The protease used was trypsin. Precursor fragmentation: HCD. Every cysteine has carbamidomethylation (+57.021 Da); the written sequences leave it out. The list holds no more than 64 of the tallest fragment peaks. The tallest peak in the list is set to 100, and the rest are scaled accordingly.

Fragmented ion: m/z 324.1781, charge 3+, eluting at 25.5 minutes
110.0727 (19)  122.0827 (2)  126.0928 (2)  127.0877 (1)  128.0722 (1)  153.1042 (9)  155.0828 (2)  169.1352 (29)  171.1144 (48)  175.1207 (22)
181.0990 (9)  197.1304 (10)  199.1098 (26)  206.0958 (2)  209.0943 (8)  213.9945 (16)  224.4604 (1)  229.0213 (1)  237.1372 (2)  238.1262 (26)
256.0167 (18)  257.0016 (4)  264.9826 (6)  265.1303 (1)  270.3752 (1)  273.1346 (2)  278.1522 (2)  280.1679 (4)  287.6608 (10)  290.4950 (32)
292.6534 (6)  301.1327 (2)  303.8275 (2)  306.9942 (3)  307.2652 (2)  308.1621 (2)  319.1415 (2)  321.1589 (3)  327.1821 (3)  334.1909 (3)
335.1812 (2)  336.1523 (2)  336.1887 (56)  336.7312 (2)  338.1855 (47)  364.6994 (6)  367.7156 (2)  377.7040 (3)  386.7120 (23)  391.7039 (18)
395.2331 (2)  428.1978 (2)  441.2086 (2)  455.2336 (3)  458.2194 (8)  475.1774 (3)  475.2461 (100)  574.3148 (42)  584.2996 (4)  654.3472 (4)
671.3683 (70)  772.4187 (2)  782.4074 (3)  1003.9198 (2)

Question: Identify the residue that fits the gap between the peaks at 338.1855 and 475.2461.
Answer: Taking the difference yields 137.0606, in agreement with histidine (H), residue mass 137.0589.

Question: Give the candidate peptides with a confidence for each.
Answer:
1. TPTPVHYR (99%)

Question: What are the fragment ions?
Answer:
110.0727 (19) [imm. H]  122.0827 (2) [none]  126.0928 (2) [none]  127.0877 (1) [none]  128.0722 (1) [none]  153.1042 (9) [none]  155.0828 (2) [none]  169.1352 (29) [int PV-CO]  171.1144 (48) [a2+]  175.1207 (22) [y1+]
181.0990 (9) [b2-H2O+]  197.1304 (10) [int PV]  199.1098 (26) [b2+]  206.0958 (2) [none]  209.0943 (8) [none]  213.9945 (16) [none]  224.4604 (1) [y5+++]  229.0213 (1) [none]  237.1372 (2) [int VH]  238.1262 (26) [y3++]
256.0167 (18) [none]  257.0016 (4) [none]  264.9826 (6) [none]  265.1303 (1) [none]  270.3752 (1) [none]  273.1346 (2) [int HY-CO]  278.1522 (2) [none]  280.1679 (4) [none]  287.6608 (10) [y4++]  290.4950 (32) [y7+++]
292.6534 (6) [none]  301.1327 (2) [int HY]  303.8275 (2) [none]  306.9942 (3) [none]  307.2652 (2) [none]  308.1621 (2) [none]  319.1415 (2) [none]  321.1589 (3) [y2-NH3+]  327.1821 (3) [none]  334.1909 (3) [int PVH]
335.1812 (2) [none]  336.1523 (2) [none]  336.1887 (56) [y5++]  336.7312 (2) [none]  338.1855 (47) [y2+]  364.6994 (6) [none]  367.7156 (2) [none]  377.7040 (3) [y6-H2O++]  386.7120 (23) [y6++]  391.7039 (18) [none]
395.2331 (2) [int PTPV]  428.1978 (2) [none]  441.2086 (2) [none]  455.2336 (3) [none]  458.2194 (8) [y3-NH3+]  475.1774 (3) [none]  475.2461 (100) [y3+]  574.3148 (42) [y4+]  584.2996 (4) [none]  654.3472 (4) [y5-NH3+]
671.3683 (70) [y5+]  772.4187 (2) [y6+]  782.4074 (3) [none]  1003.9198 (2) [none]